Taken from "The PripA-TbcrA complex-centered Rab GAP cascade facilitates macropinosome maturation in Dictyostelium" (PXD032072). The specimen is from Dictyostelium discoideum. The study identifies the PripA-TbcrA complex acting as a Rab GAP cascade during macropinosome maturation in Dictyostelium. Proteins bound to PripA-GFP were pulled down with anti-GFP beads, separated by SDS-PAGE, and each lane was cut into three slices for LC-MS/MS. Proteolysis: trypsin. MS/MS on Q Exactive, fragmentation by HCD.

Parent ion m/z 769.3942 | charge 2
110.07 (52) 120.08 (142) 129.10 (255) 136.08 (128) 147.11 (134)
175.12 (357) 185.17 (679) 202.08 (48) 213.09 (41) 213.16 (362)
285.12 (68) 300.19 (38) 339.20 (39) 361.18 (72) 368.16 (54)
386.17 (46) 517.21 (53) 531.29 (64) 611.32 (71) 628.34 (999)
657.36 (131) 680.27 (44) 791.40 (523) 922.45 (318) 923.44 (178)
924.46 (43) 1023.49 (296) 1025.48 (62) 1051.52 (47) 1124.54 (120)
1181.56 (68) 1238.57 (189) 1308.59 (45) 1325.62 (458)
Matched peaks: {"175.12": "y1", "361.18": "y3", "531.29": "y5", "628.34": "y6", "922.45": "y8", "1023.49": "y9", "1124.54": "y10", "1181.56": "y11", "1238.57": "y12", "1325.62": "y13", "213.16": "b2", "300.19": "b3", "611.32": "y6-NH3", "1308.59": "y13-NH3", "339.20": "b4-H2O", "185.17": "a2", "202.08": "int. SGG", "120.08": "Imm-F"}
Assignment: VLSGGTTM(+15.99)FPGIADR (firm, 99%)
Elemental formula: C66H108N18O22S | Calculated monoisotopic mass: 1536.7606 Da | Intensity explained: 70% | Backbone bonds with an ion: 10 of 14 | Measured neutral mass: 1536.774 Da | Peptide ends: one end was not made by the enzyme